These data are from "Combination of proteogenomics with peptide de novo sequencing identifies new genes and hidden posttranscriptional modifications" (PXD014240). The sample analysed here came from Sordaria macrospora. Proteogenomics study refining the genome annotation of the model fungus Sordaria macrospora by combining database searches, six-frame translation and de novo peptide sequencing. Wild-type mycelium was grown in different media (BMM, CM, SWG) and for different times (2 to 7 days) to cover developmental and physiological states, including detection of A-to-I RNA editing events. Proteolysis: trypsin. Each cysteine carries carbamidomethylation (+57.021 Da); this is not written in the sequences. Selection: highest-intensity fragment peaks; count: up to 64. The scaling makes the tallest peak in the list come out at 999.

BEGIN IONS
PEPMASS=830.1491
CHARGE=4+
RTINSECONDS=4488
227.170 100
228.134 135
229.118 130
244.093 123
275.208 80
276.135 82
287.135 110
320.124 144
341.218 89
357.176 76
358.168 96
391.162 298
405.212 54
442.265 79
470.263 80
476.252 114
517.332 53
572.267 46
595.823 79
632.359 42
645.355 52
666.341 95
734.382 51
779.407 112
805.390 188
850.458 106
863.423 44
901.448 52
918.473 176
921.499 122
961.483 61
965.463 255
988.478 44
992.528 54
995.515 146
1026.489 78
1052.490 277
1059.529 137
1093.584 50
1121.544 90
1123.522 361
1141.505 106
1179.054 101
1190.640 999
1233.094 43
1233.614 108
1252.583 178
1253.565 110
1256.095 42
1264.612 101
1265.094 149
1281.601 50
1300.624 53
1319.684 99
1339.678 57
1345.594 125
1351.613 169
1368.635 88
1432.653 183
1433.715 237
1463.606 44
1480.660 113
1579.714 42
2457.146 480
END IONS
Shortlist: {"AFGDITNAATDGDFTKLVEVEASGEM[Oxidation]DELKK": "probable"}
PTMs: oxidation on M26; Chemical formula: C142H225N35O54S; Precursor mass error: +0.5 ppm; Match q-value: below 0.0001; Source protein: histidine kinase (SMACR_00616, A0A8S8ZHC5); Residues: 649-679; Organism: Sordaria macrospora; Stretches of unproven order: A1-G3, I5-A8, T10-F14, T15-V18, E19-V20, G24-E25, E28-L29
Peak labels: 275.208 y2 +KK, 517.332 y4 +EL, 632.359 y5 +D, 779.407 y6 +M[Oxidation], 965.463 y8 +GE, 1052.490 y9 +S, 1123.522 y10 +A, 1252.583 y11 +E, 1480.660 y13 +EV, 961.483 y17^2+, 2457.146 y22, 1264.612 y23^2+ +A, 276.135 b3 +AFG, 391.162 b4 +D, 1059.529 y10-CH4SO, 1256.095 y23-NH3^2+, 287.135 internal TNA, 320.124 internal FGD